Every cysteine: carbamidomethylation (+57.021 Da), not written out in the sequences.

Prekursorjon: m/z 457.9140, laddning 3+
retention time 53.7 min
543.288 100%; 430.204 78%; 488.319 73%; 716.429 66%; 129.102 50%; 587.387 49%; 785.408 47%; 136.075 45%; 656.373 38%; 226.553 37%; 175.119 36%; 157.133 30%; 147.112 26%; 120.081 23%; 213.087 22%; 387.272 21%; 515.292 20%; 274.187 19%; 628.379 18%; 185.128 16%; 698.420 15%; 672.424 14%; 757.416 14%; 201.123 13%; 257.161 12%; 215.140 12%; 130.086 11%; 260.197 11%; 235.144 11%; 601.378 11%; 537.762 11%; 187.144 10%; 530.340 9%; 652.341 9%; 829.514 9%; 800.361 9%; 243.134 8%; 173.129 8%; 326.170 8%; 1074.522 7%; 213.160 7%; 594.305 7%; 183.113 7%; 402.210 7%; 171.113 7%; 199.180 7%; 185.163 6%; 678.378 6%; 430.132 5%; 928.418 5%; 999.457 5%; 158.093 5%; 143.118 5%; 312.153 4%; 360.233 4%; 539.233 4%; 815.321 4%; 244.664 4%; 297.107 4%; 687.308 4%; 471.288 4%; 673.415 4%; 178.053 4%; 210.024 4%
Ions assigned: 120.081 is immonium F, 129.102 is y1-H2O, 130.086 is y1-NH3, 147.112 is y1, 157.133 is a2, 185.128 is b2, 260.197 is y2, 537.762 is y10 2+, 594.305 is y11 2+, 678.378 is y6, 1074.522 is y10
Top hit: IAIGSDHAAFELK
How sure: 0.90
Lower-ranked matches: n/a
Modified residues: none
Elemental formula: C62H98N16O19
Calculated mass: 1370.7194 Da
Error: +0.6 ppm
Intensity explained: 17%
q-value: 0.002
Stretches of unproven order: I1-A2, G4-H7, A8-E11
Looks chimeric with: RGSEIIEVTIVR, 3+, precursor 457.94. Ions: 175.119 is y1, 274.187 is y2, 387.272 is y3, 430.204 is b4, 488.319 is y4, 543.288 is b5, 587.387 is y5, 656.373 is b6, 716.429 is y6, 785.408 is b7, 829.514 is y7

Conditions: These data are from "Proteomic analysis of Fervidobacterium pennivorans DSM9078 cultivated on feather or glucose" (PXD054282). The specimen is from Fervidobacterium pennivorans DSM 9078. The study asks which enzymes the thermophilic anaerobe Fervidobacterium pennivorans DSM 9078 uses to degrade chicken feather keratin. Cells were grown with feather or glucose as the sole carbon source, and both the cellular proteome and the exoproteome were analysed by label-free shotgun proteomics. Conditions of this sample: strain: DSM 9078; genome: CP003260. Protein cleavage by trypsin. Acquired on Orbitrap Exploris 480.